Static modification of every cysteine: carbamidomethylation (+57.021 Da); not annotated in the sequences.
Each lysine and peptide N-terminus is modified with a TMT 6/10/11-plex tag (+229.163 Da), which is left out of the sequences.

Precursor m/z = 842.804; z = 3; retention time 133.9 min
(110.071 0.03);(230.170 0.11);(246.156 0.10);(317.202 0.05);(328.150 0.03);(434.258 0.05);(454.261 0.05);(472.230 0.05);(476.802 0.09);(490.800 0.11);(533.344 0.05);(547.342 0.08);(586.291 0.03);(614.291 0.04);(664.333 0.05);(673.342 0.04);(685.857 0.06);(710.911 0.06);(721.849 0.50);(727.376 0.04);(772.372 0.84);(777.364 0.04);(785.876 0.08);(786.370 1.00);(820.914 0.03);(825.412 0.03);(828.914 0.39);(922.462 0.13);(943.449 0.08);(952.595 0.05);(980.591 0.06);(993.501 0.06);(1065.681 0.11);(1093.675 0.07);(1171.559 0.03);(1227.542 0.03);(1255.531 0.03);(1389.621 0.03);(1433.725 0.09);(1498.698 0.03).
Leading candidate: GRPVPMLIPTELAPTYSLDAR
Est. probability: 90%
Monoisotopic mass: 2525.3879 Da; Explained intensity: 23%; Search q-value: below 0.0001; From protein: EMAP like 2 (EML2, A0ABI8AKQ9); Position in protein: 227-247; Order not shown by the fragments: G1-M6, P9-E11, T15-D19, A20-R21
Ions assigned:
(110.071 0.03) (unassigned);(230.170 0.11) (intact tag);(246.156 0.10) (y2);(317.202 0.05) (unassigned);(328.150 0.03) (unassigned);(434.258 0.05) (b6^2);(454.261 0.05) (unassigned);(472.230 0.05) (unassigned);(476.802 0.09) (unassigned);(490.800 0.11) (b7^2);(533.344 0.05) (unassigned);(547.342 0.08) (b8^2);(586.291 0.03) (unassigned);(614.291 0.04) (unassigned);(664.333 0.05) (unassigned);(673.342 0.04) (unassigned);(685.857 0.06) (unassigned);(710.911 0.06) (b11^2);(721.849 0.50) (unassigned);(727.376 0.04) (unassigned);(772.372 0.84) (unassigned);(777.364 0.04) (unassigned);(785.876 0.08) (unassigned);(786.370 1.00) (unassigned);(820.914 0.03) (unassigned);(825.412 0.03) (y7);(828.914 0.39) (unassigned);(922.462 0.13) (y8);(943.449 0.08) (unassigned);(952.595 0.05) (a7);(980.591 0.06) (b7);(993.501 0.06) (y9);(1065.681 0.11) (a8);(1093.675 0.07) (b8);(1171.559 0.03) (unassigned);(1227.542 0.03) (unassigned);(1255.531 0.03) (unassigned);(1389.621 0.03) (unassigned);(1433.725 0.09) (y13);(1498.698 0.03) (unassigned).

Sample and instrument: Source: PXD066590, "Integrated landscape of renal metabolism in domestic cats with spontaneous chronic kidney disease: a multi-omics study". The sample under study is from Felis catus. The study profiles metabolic reprogramming in the kidneys of domestic cats with spontaneous chronic kidney disease, comparing healthy controls, early-stage (IRIS 1/2) and late-stage (IRIS 3/4) CKD. Renal cortex and medulla proteomes were measured with TMT 6-plex multiplexing, with pooled reference channels in every set, alongside serum metabolomics and tissue RNA-seq. Sample details: material: kidney medulla. Enzyme used for proteolysis: trypsin. Measurements were performed with Orbitrap Fusion Lumos as the instrument.